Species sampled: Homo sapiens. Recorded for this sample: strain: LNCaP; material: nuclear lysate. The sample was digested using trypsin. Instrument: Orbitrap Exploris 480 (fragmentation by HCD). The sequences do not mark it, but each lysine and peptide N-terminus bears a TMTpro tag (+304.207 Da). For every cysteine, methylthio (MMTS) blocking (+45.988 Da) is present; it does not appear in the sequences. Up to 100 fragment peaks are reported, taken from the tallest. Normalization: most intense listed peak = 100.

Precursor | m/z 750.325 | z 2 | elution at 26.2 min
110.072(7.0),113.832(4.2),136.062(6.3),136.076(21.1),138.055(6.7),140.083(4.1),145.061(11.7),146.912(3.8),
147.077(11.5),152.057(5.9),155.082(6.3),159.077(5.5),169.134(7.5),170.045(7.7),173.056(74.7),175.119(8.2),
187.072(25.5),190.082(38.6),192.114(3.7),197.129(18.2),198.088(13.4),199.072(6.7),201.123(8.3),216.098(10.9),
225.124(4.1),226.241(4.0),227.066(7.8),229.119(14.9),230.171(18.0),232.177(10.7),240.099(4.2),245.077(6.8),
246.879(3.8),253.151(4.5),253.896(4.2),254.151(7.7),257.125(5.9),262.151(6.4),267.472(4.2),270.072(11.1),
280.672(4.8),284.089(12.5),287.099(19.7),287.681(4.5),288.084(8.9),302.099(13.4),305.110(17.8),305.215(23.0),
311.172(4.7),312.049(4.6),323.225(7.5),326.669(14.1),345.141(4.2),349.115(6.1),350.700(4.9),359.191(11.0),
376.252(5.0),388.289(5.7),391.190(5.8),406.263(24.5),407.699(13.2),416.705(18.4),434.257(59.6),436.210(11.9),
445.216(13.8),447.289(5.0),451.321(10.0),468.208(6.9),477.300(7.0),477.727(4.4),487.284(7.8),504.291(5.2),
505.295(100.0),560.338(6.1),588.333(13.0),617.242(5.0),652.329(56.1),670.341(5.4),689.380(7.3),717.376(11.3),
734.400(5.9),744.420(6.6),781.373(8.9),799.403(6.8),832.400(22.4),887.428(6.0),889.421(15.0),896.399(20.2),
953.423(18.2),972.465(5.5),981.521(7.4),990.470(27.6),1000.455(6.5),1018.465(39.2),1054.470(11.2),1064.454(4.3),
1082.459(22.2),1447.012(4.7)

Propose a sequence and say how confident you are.
EAM[Oxidation]EDGEIDGN - very strong, 99%

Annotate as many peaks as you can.
505.295 b2
173.056 y2-NH3
434.257 b1
652.329 b3
1018.465 b7-CH4SO
190.082 y2
406.263 a1
305.215 tag ion
832.400 b5-CH4SO
1082.459 b7
896.399 b5
287.099 y3-H2O
953.423 b6
305.110 y3
889.421 b6-CH4SO
302.099 int EDG
588.333 b3-CH4SO
284.089 int EDG-H2O
717.376 b4-CH4SO
1054.470 a7
781.373 b4
288.084 y3-NH3
487.284 b2-H2O
477.300 a2
1064.454 b7-H2O